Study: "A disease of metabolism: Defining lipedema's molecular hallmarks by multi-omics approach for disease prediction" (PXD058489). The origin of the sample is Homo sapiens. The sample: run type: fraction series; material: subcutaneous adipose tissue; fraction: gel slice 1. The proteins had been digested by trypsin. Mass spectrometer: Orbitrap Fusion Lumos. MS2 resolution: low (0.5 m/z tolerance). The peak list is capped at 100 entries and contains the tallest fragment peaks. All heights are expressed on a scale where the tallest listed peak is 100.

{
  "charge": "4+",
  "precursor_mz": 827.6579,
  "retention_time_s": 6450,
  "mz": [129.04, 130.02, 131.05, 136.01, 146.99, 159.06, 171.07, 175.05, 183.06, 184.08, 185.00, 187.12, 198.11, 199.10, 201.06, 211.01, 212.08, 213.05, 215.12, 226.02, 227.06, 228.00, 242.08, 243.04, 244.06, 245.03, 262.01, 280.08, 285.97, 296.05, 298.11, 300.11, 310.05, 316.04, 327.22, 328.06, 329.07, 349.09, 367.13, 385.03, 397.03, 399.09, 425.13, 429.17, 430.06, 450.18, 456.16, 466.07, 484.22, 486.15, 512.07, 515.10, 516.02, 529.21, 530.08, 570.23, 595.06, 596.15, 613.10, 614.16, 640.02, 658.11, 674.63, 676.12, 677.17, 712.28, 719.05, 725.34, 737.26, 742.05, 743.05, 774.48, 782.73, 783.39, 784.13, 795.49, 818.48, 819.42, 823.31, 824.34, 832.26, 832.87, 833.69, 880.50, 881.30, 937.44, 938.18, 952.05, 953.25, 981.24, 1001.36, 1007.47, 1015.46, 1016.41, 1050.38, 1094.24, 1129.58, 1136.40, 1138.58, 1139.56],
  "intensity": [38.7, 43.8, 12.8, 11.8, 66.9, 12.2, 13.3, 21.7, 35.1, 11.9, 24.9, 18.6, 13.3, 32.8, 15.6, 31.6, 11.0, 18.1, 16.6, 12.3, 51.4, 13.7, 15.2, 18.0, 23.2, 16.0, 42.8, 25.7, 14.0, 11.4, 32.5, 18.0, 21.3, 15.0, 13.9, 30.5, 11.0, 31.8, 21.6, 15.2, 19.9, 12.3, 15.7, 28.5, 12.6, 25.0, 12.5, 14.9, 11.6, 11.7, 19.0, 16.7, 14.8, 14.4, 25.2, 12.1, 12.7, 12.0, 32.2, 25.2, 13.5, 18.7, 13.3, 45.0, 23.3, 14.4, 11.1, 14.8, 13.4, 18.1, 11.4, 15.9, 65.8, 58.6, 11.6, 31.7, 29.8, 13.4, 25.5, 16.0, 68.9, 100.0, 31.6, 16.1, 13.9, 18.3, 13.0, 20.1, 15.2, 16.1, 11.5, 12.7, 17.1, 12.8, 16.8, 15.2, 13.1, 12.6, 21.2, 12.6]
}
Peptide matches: {"KSPSDVKPLPSPDTDVPLSSVEIENPETSDQ": "99%"}
Modifications: none
Molecular formula: C141H227N35O56
Calculated mass: 3306.5991 Da
Matched intensity: 25%
Bond coverage: 10 of 30
Protein's organism: Homo sapiens
Observed mass: 3306.602 Da
Peaks accounted for: 832.87 [b16(2+)] | 146.99 [y1] | 782.73 [b15(2+)] | 676.12 [y6] | 262.01 [y2] | 129.04 [y1-H2O] | 349.09 [y3] | 450.18 [y4] | 677.17 [y6+i] | 244.06 [y2-H2O] | 1138.58 [b22(2+)] | 937.44 [b18(2+)] | 515.10 [b5] | 725.34 [b7-NH3 or b14(2+)] | 296.05 [b3-NH3]